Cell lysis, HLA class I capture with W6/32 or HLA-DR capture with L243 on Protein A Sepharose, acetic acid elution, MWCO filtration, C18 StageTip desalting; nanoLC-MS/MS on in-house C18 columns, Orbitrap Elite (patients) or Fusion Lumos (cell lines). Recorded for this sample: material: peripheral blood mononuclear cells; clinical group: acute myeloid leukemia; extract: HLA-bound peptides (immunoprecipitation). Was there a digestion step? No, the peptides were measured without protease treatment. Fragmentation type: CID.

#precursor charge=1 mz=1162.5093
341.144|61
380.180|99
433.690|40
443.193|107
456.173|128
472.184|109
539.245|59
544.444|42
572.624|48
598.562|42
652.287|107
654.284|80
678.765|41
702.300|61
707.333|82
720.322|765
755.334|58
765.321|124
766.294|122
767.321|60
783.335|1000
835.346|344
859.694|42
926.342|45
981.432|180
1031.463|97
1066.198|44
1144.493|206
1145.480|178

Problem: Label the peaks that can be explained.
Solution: 380.18 -> y3+ +PTY, 720.32 -> y6+ +PNE, 835.35 -> y7+ +D, 1031.46 -> y9+ +PV, 443.19 -> b4+, 654.28 -> b6+ +PN, 783.34 -> b7+ +E, 981.43 -> b9+ +PT, 702.30 -> y6-H2O+, 765.32 -> b7-H2O+, 766.29 -> b7-NH3+, 755.33 -> a7+, 1144.49 -> precursor-H2O+, 1145.48 -> precursor-NH3+, 341.14 -> internal PNE, 456.17 -> internal DPNE, 539.25 -> internal PNEPT, 652.29 -> internal PVDPNE

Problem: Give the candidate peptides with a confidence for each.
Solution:
#1 MPVDPNEPTY | 99%

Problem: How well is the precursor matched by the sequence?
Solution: The error is +0.7 ppm, given a calculated m/z of 1162.5085.

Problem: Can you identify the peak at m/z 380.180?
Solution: It is y3+ at m/z 380.180: the last 3 residues (PTY), charge 1+.

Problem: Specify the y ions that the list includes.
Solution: y3, y6, y7 and y9.